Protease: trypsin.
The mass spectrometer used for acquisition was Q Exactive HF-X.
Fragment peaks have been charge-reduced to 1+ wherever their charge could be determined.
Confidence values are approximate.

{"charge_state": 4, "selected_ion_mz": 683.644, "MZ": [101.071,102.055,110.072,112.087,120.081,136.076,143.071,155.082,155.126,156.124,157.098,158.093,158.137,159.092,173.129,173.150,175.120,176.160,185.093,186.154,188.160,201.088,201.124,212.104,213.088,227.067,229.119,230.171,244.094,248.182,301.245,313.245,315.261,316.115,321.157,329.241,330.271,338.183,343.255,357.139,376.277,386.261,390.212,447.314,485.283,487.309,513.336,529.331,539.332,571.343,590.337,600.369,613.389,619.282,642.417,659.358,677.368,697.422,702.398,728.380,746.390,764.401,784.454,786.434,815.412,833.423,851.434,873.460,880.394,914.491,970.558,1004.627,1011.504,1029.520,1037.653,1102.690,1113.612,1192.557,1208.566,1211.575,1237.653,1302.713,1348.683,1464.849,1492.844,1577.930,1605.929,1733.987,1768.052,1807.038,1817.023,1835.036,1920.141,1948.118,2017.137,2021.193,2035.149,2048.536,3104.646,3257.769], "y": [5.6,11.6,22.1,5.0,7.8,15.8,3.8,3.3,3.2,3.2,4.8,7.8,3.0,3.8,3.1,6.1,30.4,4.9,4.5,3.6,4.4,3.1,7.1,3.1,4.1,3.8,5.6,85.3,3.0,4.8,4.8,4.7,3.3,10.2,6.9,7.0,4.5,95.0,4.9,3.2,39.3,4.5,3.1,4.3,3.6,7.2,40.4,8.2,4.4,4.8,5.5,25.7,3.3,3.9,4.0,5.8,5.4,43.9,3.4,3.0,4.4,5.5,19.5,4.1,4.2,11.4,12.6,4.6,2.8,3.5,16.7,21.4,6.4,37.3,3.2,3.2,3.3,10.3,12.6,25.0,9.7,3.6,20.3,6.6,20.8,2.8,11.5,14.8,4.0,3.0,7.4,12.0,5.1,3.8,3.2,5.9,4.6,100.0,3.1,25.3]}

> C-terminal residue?
The residue is lysine (K).

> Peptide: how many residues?
It contains 20 residues.

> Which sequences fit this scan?
(+229.16)-VSSSSSSLGNK(+229.16)LQTLSPSHK(+229.16)
P(correct): 0.99

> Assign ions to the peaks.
[(230.171, "intact tag"), (697.422, "y4+"), (513.336, "y2+"), (376.277, "y1+"), (600.369, "y3+"), (110.072, "immonium H"), (1492.844, "b11+"), (784.454, "y5+"), (1733.987, "b13+"), (851.434, "b7+"), (1835.036, "b14+"), (1605.929, "b12+"), (833.423, "b7-H2O+"), (529.331, "internal GNK(+229.16)"), (1817.023, "b14-H2O+"), (329.241, "b1+"), (1464.849, "a11+"), (659.358, "b5-H2O+"), (101.071, "immonium Q"), (590.337, "b4+"), (764.401, "b6+"), (677.368, "b5+"), (301.245, "a1+"), (2035.149, "b16+"), (746.390, "b6-H2O+"), (1768.052, "y12+"), (642.417, "internal LGNK(+229.16)"), (1948.118, "b15+"), (2017.137, "b16-H2O+"), (1807.038, "a14+"), (1577.930, "a12+")]